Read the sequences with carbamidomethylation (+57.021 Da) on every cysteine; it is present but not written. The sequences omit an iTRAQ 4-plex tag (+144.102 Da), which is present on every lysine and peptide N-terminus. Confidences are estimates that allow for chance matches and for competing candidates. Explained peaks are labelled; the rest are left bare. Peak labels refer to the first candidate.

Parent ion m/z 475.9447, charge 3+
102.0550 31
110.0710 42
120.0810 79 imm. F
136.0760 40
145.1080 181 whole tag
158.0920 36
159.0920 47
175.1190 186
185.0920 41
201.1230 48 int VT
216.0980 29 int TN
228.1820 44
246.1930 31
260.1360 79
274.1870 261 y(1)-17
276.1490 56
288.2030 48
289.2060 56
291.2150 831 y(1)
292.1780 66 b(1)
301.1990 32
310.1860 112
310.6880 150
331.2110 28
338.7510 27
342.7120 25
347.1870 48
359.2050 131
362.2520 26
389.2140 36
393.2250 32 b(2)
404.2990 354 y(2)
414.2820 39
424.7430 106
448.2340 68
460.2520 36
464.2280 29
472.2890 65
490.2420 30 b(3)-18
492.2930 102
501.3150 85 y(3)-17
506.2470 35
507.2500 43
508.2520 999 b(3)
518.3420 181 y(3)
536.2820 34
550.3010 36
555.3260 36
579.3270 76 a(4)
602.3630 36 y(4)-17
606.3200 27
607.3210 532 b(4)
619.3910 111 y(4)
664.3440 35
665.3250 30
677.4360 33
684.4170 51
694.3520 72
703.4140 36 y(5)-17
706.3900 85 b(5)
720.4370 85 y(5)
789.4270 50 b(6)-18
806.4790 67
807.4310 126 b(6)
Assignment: FTDVVTTNLK 0.99
Mods: only the fixed ones; Molecular formula: C59[13C]6H108N14[15N]2O19; Theoretical neutral mass: 1424.8119 Da; Cleavages seen: 9 of 9; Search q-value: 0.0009; Peptide ends: one end was not made by the enzyme

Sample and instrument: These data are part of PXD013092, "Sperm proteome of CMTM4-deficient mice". The sample under study is from Mus musculus. Conditions of this sample: material: sperm; itraq mix: Cmtm4 knockout and wild type. Digestion was done with trypsin. The experiment used Q Exactive as its mass spectrometer.